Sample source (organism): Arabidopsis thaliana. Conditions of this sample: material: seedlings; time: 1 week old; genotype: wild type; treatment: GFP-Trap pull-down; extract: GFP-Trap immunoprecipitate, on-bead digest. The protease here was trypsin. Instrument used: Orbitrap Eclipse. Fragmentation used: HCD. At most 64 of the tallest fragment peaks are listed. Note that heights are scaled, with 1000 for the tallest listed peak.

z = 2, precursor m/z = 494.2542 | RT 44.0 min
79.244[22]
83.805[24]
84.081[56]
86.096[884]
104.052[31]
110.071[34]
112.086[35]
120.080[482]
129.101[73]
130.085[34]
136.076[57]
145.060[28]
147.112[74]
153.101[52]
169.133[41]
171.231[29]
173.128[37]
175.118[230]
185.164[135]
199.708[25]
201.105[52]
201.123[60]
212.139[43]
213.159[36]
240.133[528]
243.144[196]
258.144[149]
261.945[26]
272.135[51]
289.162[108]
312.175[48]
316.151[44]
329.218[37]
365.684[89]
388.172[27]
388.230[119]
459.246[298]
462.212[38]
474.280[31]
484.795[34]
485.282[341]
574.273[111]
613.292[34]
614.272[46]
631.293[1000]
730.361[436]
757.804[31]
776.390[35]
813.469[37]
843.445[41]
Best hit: GSLVGDFHR
How sure: 0.99
Modified residues: none; Molecular formula: C43H66N14O13; Explained intensity: 73%; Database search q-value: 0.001; Measured neutral mass: 986.494 Da; Termini: one end was not made by the enzyme
Annotation:
86.096 → immonium L/I
110.071 → immonium H
112.086 → immonium R-NH3
120.080 → immonium F
145.060 → b2+
173.128 → int SL-CO
175.118 → y1+
185.164 → int LV-CO
201.123 → int SL
213.159 → int LV
240.133 → b3-H2O+
258.144 → b3+
312.175 → y2+
316.151 → y5++
365.684 → y6++
459.246 → y3+
574.273 → y4+
614.272 → y5-NH3+
631.293 → y5+
730.361 → y6+
843.445 → y7+